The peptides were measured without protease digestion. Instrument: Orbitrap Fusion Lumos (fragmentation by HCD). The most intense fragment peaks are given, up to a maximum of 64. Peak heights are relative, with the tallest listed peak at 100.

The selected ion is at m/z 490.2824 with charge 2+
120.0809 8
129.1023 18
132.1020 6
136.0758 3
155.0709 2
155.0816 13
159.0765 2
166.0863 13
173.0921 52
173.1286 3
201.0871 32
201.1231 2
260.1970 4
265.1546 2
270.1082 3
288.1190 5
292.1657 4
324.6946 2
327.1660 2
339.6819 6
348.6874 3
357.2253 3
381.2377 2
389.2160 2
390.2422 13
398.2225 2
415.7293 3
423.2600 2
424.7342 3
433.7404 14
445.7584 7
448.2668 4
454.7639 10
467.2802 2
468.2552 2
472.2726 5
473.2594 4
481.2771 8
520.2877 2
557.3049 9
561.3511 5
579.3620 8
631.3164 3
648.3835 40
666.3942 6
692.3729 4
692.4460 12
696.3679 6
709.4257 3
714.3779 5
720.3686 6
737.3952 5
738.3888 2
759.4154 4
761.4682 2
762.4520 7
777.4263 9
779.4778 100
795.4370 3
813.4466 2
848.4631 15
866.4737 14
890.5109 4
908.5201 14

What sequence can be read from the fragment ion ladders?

The precursor appears at m/z 490.2824 with charge 2+; its neutral mass is 978.550 Da.

y series, read from the C-terminus, beginning at water plus a proton (19.018):
y1 132.1020: +113.0842 = L/I
y2 260.1970: +128.0950 = K
y3 423.2600: +163.0630 = Y
y4 579.3620: +156.1020 = R
y5 692.4460: +113.0840 = L/I
y6 779.4778: +87.0318 = S
y7 908.5201: +129.0423 = E
MH+ minus the last y ion: 71.04 = A

b series, reading in from the N-terminus, initial value a proton (1.007):
b2 201.0871: +200.0798 = possibly A + E, or C + P (order not shown)
b3 288.1190: +87.0319 = S
b5 557.3049: +269.1859 = possibly L/I + R (order not shown)
b6 720.3686: +163.0637 = Y
b7 848.4631: +128.0945 = K
What is left from the last b ion to MH+ less water: 113.08 = L/I

The matched peptide reads AESLRYKL and has a calculated mass of 978.550 Da. These steps cannot tell L from I.

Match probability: 0.99
Ions assigned:
- y1, 132.10
- y2, 260.20
- y3, 423.26
- y4, 579.36
- y5, 692.45
- y6, 779.48
- y6^2, 390.24
- y7, 908.52
- y7^2, 454.76
- b2, 201.09
- b3, 288.12
- b5, 557.30
- b6, 720.37
- b7, 848.46
- b7^2, 424.73
- y4-18, 561.35
- y6-18, 761.47
- y6-17, 762.45
- y6-18^2, 381.24
- y7-18, 890.51
- y7-18^2, 445.76
- b3-18, 270.11
- b7-18^2, 415.73
- a2, 173.09
- a6, 692.37
- prec-18^2, 481.28
- internal SL-28, 173.13
- internal SL, 201.12
- internal YK, 292.17
- internal SLR, 357.23
- internal RYK, 448.27
- internal SLRY, 520.29
- immonium Y, 136.08